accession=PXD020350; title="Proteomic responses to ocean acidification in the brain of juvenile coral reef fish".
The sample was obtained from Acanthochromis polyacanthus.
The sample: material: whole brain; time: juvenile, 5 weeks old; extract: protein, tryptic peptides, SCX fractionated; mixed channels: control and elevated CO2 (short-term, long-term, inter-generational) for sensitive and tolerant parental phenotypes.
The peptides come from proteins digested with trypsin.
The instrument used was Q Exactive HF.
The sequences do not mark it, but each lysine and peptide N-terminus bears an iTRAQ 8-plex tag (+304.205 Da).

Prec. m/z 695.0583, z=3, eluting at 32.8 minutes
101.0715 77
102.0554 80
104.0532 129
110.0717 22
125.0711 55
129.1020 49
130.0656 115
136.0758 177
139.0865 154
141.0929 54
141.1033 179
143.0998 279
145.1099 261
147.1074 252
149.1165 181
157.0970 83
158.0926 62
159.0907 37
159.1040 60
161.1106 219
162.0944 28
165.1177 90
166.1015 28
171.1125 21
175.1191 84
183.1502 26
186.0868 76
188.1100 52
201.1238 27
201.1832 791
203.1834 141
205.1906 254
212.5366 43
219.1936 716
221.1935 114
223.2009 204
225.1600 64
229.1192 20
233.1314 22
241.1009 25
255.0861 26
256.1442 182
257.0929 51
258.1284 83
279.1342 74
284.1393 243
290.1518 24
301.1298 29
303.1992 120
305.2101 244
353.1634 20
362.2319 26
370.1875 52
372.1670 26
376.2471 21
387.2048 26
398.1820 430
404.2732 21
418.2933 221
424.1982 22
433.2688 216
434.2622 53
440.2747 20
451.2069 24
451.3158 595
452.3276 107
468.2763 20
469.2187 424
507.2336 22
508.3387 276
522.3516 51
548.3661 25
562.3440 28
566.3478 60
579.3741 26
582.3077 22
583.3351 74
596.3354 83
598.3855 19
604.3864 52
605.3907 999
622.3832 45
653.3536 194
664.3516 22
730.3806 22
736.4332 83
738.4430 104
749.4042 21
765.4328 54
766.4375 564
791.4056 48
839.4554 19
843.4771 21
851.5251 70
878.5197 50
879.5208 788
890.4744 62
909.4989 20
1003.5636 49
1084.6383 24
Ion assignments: 451.3158: y1, 508.3387: y2, 605.3907: y3, 303.1992: y3 2+, 736.4332: y4, 433.2688: b1, 596.3354: b2, 653.3536: b3, 766.4375: b4, 879.5208: b5, 749.4042: b4-NH3, 738.4430: a4, 851.5251: a5, 372.1670: internal WNA, 398.1820: internal PWN, 469.2187: internal PWNA, 101.0715: imm Q, 104.0532: imm M, 136.0758: imm Y, 159.0907: imm W, 305.2101: intact tag
Possible peptides:
* QYGLLPWNAMPGK (confidence 99%)
Modifications: only the fixed ones
Elemental formula: C83[13C]14H151N23[15N]2O23S
Calculated mass: 2082.1546 Da
Precursor mass error: -0.7 ppm
Intensity explained: 44%
Bonds covered: 9 of 12
Precursor neutral mass: 2082.153 Da
Residues whose order the peaks leave open: P6-A9